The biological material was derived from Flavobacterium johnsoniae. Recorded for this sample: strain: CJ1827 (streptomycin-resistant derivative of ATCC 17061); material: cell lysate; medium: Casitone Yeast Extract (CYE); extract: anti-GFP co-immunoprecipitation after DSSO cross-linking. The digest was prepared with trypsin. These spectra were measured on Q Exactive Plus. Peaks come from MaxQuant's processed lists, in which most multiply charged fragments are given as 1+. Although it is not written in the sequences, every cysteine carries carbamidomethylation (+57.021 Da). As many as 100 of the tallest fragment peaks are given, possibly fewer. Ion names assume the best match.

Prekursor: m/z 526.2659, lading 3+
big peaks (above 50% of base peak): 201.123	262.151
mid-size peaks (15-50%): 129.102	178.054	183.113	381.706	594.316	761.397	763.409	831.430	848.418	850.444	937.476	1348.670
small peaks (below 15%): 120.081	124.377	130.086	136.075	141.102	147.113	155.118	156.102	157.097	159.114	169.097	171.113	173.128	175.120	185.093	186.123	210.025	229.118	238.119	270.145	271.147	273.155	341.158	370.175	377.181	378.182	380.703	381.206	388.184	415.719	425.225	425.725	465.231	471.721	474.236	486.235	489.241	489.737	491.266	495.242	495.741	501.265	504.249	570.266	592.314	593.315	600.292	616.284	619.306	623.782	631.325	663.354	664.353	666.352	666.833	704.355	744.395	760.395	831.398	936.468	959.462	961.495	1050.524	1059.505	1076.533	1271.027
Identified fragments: y1 +K at 147.113, y6 at 704.355, y8 +SG at 848.418, y9 +I at 961.495, y10 +D at 1076.533, y12++ +GK at 631.325, y13 +S at 1348.670, b2 +DI at 229.118, b5 +SGK at 501.265, b6 +D at 616.284, y1-H2O at 129.102, y1-NH3 at 130.086, y10-NH3 at 1059.505, a2 at 201.123, int(SGK) at 273.155, int(SGKD) at 388.184
Call: DISGKDISGNESNLK
Conf.: 99%
Modified residues: none | Elemental formula: C64H109N19O27 | Theoretical neutral mass: 1575.7740 Da | Bonds covered: 7 of 14 | From protein: Polysaccharide export protein (Fjoh_0353, A5FN31) | Residues: 656-670 | Protein's organism: Flavobacterium johnsoniae | Observed mass: 1575.776 Da | Residues whose order the peaks leave open: D1-I2, G4-K5, S8-G9, N10-L14